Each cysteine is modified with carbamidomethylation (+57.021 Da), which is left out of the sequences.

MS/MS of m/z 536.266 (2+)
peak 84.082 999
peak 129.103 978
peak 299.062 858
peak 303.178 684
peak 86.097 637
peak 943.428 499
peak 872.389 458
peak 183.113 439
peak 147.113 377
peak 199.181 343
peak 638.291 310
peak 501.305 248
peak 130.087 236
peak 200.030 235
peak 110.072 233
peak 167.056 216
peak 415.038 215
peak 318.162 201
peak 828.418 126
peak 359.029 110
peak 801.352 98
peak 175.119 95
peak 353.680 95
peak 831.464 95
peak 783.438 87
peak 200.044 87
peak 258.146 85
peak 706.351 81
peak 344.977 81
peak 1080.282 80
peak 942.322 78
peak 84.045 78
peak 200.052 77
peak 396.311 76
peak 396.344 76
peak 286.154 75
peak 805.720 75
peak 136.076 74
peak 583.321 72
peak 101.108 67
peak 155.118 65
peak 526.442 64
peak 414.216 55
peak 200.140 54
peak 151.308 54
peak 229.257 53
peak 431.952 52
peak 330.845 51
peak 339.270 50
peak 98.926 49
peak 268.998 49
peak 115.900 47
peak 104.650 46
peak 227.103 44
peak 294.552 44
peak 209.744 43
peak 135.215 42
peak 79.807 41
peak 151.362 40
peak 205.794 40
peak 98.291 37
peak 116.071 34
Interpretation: KAAYGYDQR
ID confidence: 0.99
PTMs: none; Molecular formula: C47H70N14O15; Explained intensity: 35%; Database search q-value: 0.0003; Observed mass: 1070.517 Da; Stretches of unproven order: G5-D7
Peak labels: 84.082 (imm. K-17), 303.178 (y2), 943.428 (y8), 872.389 (y7), 183.113 (b2-17), 638.291 (y5), 801.352 (y6), 175.119 (y1), 84.045 (imm. Q-17), 286.154 (y2-17), 136.076 (imm. Y), 101.108 (a1), 200.140 (b2)

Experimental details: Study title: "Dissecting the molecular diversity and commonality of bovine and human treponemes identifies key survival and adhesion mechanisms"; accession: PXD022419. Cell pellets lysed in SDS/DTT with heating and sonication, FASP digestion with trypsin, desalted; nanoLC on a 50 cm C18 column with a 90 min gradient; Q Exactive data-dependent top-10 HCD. Protein digestion was performed with trypsin. The peptides were measured on Q Exactive.